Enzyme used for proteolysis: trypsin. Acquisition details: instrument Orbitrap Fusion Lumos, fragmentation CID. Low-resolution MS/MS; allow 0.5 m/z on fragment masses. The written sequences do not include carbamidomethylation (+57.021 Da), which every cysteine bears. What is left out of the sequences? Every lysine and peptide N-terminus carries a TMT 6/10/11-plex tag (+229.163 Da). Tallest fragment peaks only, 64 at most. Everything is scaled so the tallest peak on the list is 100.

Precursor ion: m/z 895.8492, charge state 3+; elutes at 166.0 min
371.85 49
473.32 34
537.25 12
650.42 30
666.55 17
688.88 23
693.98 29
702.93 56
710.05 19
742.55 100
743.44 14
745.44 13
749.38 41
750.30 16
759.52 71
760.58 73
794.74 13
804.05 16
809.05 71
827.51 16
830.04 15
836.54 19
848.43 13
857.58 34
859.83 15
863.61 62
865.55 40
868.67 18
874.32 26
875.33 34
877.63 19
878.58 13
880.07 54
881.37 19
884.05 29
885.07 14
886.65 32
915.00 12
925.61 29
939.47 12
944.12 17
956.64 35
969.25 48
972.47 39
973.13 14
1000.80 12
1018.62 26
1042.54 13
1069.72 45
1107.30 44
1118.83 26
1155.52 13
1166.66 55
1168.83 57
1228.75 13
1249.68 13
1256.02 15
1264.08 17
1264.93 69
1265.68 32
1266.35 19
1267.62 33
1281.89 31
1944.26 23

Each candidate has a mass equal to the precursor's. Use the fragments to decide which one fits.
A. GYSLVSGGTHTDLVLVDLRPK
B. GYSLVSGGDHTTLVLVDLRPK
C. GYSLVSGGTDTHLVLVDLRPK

Answer: C
b and y ions matched: 26 for A, 26 for B and 30 for C.

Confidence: 99%
What each peak is:
y4++ 371.85
y2 473.32
b3 537.25
b4 650.42
b12-H2O++ 693.98
b12++ 702.93
y10++ 710.05
y4 742.55
y4 M+1 743.44
b5 749.38
b5 M+1 750.30
b13++ 759.52
y11++ 760.58
b14++ 809.05
b6 836.54
y5 857.58
b15++ 865.55
y13++ 868.67
b16++ 915.00
y15++ 925.61
y6 956.64
y16++ 969.25
b17++ 972.47
y17++ 1018.62
y7 1069.72
b19++ 1107.30
y19++ 1118.83
b20++ 1155.52
b10 1166.66
y8 1168.83
b11-H2O 1249.68
b11 1267.62
y9 1281.89